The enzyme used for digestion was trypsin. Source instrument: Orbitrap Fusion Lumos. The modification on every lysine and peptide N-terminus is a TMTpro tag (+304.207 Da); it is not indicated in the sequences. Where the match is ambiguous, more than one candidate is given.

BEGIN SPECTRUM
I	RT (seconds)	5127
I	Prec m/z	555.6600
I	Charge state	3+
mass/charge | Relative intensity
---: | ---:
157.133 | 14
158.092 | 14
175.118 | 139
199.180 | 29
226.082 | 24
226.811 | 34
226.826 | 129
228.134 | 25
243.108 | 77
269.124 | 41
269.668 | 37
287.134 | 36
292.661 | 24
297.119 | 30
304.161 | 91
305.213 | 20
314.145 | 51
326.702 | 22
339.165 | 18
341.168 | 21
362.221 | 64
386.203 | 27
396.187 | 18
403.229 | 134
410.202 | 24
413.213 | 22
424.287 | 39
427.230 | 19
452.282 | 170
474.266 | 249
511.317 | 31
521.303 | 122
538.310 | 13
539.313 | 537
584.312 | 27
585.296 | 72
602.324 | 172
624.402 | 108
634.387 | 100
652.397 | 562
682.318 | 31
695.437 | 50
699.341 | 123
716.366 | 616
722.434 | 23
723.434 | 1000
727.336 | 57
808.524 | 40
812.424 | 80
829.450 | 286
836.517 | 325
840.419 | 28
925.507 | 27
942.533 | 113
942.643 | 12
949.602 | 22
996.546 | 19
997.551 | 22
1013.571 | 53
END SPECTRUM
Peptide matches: {"FSIALLNQAVER": "99%"}
Mods: only the fixed ones
Calculated mass: 1663.9582 Da
Error: -0.0 ppm
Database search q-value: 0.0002
Observed mass: 1663.958 Da
Order not shown by the fragments: none
Peak identities: [(158.092, "y1-NH3"), (175.118, "y1"), (228.134, "int. LN"), (243.108, "int. NQ"), (287.134, "y2-NH3"), (292.661, "y5-H2O++"), (304.161, "y2"), (305.213, "cleaved tag"), (314.145, "int. NQA"), (386.203, "y3-NH3"), (403.229, "y3"), (413.213, "int. NQAV"), (424.287, "a1"), (427.230, "int. LNQA"), (452.282, "b1"), (474.266, "y4"), (511.317, "a2"), (521.303, "b2-H2O"), (539.313, "b2"), (584.312, "y5-H2O"), (585.296, "y5-NH3"), (602.324, "y5"), (624.402, "a3"), (634.387, "b3-H2O"), (652.397, "b3"), (695.437, "a4"), (699.341, "y6-NH3"), (716.366, "y6"), (723.434, "b4"), (808.524, "a5"), (812.424, "y7-NH3"), (829.450, "y7"), (836.517, "b5"), (925.507, "y8-NH3"), (942.533, "y8"), (949.602, "b6"), (996.546, "y9-NH3"), (997.551, "y9-NH3 13C"), (1013.571, "y9")]